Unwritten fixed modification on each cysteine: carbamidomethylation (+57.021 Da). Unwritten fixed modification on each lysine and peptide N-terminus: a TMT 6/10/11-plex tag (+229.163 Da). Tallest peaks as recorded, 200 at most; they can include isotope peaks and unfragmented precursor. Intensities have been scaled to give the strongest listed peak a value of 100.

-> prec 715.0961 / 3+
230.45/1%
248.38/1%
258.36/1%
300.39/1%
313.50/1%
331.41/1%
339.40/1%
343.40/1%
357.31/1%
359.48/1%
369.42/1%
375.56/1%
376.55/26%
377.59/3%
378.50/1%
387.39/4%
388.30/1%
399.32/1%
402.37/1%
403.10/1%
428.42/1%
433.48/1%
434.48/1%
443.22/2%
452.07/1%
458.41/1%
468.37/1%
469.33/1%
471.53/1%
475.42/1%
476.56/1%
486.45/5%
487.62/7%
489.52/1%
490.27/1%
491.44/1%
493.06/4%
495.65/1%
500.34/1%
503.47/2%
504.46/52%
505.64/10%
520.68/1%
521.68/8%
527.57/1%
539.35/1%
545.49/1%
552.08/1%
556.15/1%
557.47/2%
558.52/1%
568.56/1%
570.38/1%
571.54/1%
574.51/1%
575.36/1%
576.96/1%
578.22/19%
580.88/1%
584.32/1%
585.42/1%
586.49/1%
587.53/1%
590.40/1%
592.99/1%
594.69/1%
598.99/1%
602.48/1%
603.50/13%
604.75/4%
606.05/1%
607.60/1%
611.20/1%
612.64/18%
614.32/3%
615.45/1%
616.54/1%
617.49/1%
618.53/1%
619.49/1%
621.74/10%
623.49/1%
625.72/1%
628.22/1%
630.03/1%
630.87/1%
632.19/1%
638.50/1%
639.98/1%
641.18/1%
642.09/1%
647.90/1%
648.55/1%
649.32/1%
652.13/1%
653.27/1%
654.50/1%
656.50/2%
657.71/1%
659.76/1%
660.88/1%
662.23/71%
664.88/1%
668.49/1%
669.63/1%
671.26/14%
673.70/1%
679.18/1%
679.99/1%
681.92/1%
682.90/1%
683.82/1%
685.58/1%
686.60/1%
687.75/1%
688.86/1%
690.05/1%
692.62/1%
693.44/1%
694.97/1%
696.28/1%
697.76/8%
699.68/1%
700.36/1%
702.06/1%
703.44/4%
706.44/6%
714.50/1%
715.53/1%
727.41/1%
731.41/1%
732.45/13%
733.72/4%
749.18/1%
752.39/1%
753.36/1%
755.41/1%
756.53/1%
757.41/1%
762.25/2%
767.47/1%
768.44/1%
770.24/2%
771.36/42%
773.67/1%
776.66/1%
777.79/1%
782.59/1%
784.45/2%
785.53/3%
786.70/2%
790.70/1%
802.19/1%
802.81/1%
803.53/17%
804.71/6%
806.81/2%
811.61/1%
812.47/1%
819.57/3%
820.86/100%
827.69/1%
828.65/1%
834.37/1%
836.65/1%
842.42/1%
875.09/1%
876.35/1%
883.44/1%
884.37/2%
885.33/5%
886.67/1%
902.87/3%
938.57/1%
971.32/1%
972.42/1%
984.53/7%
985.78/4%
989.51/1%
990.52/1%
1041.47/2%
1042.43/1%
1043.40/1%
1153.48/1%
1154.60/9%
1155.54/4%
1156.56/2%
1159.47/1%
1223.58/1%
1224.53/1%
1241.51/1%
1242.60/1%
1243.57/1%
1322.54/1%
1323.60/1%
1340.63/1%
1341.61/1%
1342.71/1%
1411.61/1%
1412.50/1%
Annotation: 376.55 (y1 +K) | 504.46 (y2 +Q) | 603.50 (y3 +V) | 732.45 (y4 +E) | 803.53 (y5 +A) | 984.53 (b7) | 1041.47 (b8 +G) | 521.68 (b8 2+) | 1154.60 (b9 +L) | 578.22 (b9 2+) | 621.74 (b10 2+ +S) | 671.26 (b11 2+ +V) | 706.44 (b12 2+ +A) | 771.36 (b13 2+ +E) | 820.86 (b14 2+ +V) | 785.53 (y5-H2O) | 612.64 (b10-H2O 2+) | 662.23 (b11-H2O 2+) | 697.76 (b12-H2O 2+) | 377.59 (y1 13C) | 505.64 (y2 13C) | 804.71 (y5 13C) | 1042.43 (b8 13C) | 1155.54 (b9 13C)
Hits: {"LQVDSLVGLSVAEVQK": "99%"}
Molecular formula: C90[13C]8H169N21[15N]2O29; Error: -0.0 ppm; Cleavages seen: 9 of 15; Species: Mus musculus; Precursor neutral mass: 2142.266 Da

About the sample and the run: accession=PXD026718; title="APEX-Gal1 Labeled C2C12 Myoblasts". The material is from Mus musculus. Experimental condition: strain: C2C12; material: myoblast cells; treatment: APEX-galectin-1 proximity labeling; extract: streptavidin enrichment of biotinylated proteins. The peptides come from proteins digested with trypsin. Run on Orbitrap Fusion, fragmented with CID. Fragment masses are of low resolution, good to about 0.5 m/z.